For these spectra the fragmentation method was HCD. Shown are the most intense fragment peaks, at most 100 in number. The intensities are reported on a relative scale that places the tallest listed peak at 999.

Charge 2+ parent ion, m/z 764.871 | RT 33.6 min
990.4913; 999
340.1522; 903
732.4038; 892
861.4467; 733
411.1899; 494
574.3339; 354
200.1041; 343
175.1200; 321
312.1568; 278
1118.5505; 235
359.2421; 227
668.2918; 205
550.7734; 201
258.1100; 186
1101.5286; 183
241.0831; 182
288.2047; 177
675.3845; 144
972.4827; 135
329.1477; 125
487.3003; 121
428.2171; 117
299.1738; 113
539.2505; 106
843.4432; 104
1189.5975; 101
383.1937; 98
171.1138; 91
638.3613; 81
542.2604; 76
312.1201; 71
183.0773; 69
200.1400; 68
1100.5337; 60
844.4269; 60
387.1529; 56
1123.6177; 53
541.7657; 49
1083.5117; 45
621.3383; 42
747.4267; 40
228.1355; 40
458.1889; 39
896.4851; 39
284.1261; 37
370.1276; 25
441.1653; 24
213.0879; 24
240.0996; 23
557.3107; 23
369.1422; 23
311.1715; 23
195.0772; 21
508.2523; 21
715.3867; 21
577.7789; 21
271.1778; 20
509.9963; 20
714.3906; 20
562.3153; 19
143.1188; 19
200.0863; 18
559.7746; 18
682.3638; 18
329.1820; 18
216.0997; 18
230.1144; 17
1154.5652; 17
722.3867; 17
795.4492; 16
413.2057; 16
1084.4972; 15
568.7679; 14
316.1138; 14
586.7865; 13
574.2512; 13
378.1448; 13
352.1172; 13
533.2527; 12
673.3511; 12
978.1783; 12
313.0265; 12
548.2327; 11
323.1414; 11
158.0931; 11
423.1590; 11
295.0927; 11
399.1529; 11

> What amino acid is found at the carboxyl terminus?
Arginine, i.e. R.

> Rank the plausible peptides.
  [Gln->pyro-Glu]-QEVAQEEGTSQALR (99%)

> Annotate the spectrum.
m/z 143.1188: internal VA-CO
m/z 158.0931: y_1-NH3
m/z 171.1138: internal VA
m/z 175.1200: y_1
m/z 200.1041: internal AQ
m/z 213.0879: a_2
m/z 216.0997: internal SQ
m/z 230.1144: internal QE-CO
m/z 240.0996: internal QE-H2O
m/z 241.0831: b_2
m/z 258.1100: internal QE
m/z 271.1778: y_2-NH3
m/z 288.2047: y_2
m/z 299.1738: internal VAQ
m/z 312.1568: a_3
m/z 316.1138: internal EEG
m/z 329.1477: internal AQE
m/z 340.1522: b_3
m/z 359.2421: y_3
m/z 369.1422: internal QEE-H2O
m/z 383.1937: a_4
m/z 387.1529: internal QEE
m/z 411.1899: b_4
m/z 428.2171: internal EVAQ
m/z 458.1889: internal AQEE
m/z 487.3003: y_4
m/z 539.2505: b_5
m/z 550.7734: y_10-H2O 2+
m/z 557.3107: y_5-NH3
m/z 559.7746: y_10 2+
m/z 574.3339: y_5
m/z 586.7865: y_11-NH3 2+
m/z 668.2918: b_6
m/z 675.3845: y_6
m/z 714.3906: y_7-H2O
m/z 732.4038: y_7
m/z 843.4432: y_8-H2O
m/z 844.4269: y_8-NH3
m/z 861.4467: y_8
m/z 972.4827: y_9-H2O
m/z 990.4913: y_9
m/z 1100.5337: y_10-H2O
m/z 1101.5286: y_10-NH3
m/z 1118.5505: y_10
m/z 1189.5975: y_11

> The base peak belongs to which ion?
m/z 990.4913, ion y_9, the last 9 residues (EEGTSQALR), charge 1+.

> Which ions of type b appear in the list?
b2, b3, b4, b5 and b6.

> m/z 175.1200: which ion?
The annotation at m/z 175.1200 is y_1, which stands for the last residue (R), charge 1+.

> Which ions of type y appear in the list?
y1, y2, y3, y4, y5, y6, y7, y8, y9, y10 and y11.